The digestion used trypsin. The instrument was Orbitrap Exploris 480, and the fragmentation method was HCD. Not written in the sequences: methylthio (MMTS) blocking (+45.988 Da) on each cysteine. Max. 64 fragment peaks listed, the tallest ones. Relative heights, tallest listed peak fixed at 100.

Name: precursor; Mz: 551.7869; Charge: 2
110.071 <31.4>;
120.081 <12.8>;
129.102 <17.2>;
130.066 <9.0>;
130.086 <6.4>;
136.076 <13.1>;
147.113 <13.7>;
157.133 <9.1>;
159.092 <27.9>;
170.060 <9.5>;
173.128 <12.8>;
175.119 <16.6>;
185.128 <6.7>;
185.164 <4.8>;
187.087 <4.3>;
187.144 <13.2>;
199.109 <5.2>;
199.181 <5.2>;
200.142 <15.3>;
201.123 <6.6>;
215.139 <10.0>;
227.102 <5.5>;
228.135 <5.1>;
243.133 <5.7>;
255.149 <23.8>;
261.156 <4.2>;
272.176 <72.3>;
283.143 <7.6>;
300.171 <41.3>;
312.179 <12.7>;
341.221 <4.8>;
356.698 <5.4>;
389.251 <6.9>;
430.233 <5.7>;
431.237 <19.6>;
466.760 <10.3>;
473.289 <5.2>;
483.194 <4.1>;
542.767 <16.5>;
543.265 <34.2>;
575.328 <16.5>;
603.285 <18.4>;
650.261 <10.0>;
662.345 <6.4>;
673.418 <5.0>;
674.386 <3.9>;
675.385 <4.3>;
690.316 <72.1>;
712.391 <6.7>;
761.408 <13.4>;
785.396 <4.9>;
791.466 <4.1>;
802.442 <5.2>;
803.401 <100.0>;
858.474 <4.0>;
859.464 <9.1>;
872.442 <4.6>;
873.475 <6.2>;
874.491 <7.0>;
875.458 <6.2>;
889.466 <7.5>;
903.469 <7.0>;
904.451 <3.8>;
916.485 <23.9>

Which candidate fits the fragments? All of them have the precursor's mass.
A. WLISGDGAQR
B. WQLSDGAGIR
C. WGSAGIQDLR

A, peptide WLISGDGAQR. The b and y ions that match come to 7 for A, 3 for B and 4 for C.

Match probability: 0.99
Fragment assignments:
Imm-W 159.092
int IS-CO 173.128
y1 175.119
int IS 201.123
a2 272.176
b2 300.171
y4 431.237
y6 603.285
y7 690.316
y8-H2O 785.396
y8 803.401
y9 916.485